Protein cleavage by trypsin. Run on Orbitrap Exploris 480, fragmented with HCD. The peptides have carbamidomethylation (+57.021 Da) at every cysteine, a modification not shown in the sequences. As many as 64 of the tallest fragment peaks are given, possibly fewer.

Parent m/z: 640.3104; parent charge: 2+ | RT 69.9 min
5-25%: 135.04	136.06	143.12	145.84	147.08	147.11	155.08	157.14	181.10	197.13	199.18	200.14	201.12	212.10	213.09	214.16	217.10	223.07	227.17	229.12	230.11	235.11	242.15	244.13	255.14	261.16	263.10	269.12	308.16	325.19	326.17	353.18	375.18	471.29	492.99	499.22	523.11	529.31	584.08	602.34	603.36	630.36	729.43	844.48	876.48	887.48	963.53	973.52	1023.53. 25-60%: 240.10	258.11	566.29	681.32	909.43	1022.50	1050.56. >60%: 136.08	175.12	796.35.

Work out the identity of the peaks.
175.12 is y1 +R, 566.29 is y4 +YLD, 681.32 is y5 +D, 796.35 is y6 +N[Deamidated], 909.43 is y7 +L, 258.11 is b2 +EQ, 240.10 is b2-H2O, 353.18 is b3-H2O, 230.11 is a2, 199.18 is int(IL-CO), 201.12 is int(LN[Deamidated]-CO), 214.16 is int(QI-CO), 227.17 is int(IL), 229.12 is int(LN[Deamidated]), 242.15 is int(QI), 136.08 is immonium Y

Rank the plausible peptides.
EQILN[Deamidated]DYLDR (99%)

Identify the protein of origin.
Transcription termination/antitermination protein NusA (nusA, Q1LLR5), residues 127 to 136.

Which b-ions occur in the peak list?
b2.

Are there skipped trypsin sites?
None were missed.

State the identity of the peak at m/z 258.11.
m/z 258.11 is b2: the first 2 residues (EQ), charge 1+.